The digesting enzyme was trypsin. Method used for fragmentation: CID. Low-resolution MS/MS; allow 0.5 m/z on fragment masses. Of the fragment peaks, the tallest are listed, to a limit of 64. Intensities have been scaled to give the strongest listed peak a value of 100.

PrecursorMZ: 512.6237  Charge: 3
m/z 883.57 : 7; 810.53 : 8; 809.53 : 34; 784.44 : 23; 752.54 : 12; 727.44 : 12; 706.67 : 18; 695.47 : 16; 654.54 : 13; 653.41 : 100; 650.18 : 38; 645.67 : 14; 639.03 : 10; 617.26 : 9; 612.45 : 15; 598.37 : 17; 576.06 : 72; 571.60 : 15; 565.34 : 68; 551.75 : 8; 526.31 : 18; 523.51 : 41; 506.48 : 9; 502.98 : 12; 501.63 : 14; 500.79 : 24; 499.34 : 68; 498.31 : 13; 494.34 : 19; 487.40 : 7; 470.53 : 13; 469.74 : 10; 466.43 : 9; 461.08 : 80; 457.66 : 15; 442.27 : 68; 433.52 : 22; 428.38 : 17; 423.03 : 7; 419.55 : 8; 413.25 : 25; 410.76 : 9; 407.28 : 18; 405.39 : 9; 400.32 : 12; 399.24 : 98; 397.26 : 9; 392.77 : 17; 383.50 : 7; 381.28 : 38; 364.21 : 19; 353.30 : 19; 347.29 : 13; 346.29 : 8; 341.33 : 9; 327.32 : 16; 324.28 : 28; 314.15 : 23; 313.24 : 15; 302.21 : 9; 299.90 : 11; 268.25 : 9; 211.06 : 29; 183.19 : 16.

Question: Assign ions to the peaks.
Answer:
653.41	y5
442.27	b8^2
565.34	b10^2
809.53	y7
324.28	b3-17
784.44	b7
364.21	b6^2
407.28	y3
598.37	b5 or y10^2
392.77	b7^2
327.32	y5^2
695.47	b12^2
313.24	a3
654.54	y5 M+1
727.44	b6
752.54	y6
299.90	b5^2
639.03	b11^2
469.74	y8^2
405.39	y7^2
341.33	b3
810.53	y7 M+1
883.57	b8

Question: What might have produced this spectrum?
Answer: RIAEQEGVFVFLK, 99%

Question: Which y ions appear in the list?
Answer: y3, y5, y6, y7 and y8.

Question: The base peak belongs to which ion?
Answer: mz=653.41; ion=y5; description=the last 5 residues (FVFLK), charge 1+

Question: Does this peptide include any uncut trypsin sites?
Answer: The missed-cleavage count is 1, with no cut after R1.

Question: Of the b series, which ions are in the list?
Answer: b3, b5, b6, b7, b8, b10, b11 and b12.